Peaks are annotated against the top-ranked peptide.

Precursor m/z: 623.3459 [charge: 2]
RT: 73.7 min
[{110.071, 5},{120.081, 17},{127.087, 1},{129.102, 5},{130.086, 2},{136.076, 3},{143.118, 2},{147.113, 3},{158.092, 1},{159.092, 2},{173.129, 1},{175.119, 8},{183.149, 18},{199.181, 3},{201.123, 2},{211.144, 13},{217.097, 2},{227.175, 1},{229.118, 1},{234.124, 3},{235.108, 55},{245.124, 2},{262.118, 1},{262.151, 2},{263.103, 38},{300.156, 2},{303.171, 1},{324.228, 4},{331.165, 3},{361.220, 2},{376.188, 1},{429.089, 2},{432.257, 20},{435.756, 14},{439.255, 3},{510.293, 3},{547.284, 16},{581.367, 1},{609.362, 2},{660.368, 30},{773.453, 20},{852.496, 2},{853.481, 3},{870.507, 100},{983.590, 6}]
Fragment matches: y1 at 175.12, y2 at 262.15, y3 at 361.22, y4 at 432.26, y5 at 547.28, y6 at 660.37, y7 at 773.45, y8 at 870.51, y8^2+ at 435.76, y9 at 983.59, b2 at 263.10, b3 at 376.19, y1-NH3 at 158.09, y2-NH3 at 245.12, y8-H2O at 852.50, y8-NH3 at 853.48, a2 at 235.11, LP-CO internal at 183.15, LL-CO internal at 199.18, LD-CO internal at 201.12, LP internal at 211.14, LL internal at 227.18, LD internal at 229.12, LDA internal at 300.16, LPL internal at 324.23, PLLD internal at 439.26, PLLDA internal at 510.29, PLLDAV internal at 609.36, Imm-F at 120.08
Leading candidate: N[+0.9840]FLPLLDAVSR
Confidence: 99%
Modifications: deamidation on N1
Elemental formula: C57H92N14O17
Theoretical neutral mass: 1244.6765 Da
Share of listed intensity explained: 92%
Bonds covered: 9 of 10
Protein: Cholesterol side-chain cleavage enzyme, mitochondrial (CYP11A1, P05108)
Species: Homo sapiens
Neutral mass: 1244.677 Da
Order not fixed by the main ion series: N1-F2

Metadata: The specimen is from Homo sapiens. Sample details: clinical group: histologically normal; time: adult; material: adrenal gland; extract: SDS-PAGE gel protein fractionation; method: gel fractionation, LTQ Orbitrap Velos; fraction: 09. Digested with trypsin. Fragmentation was done with HCD.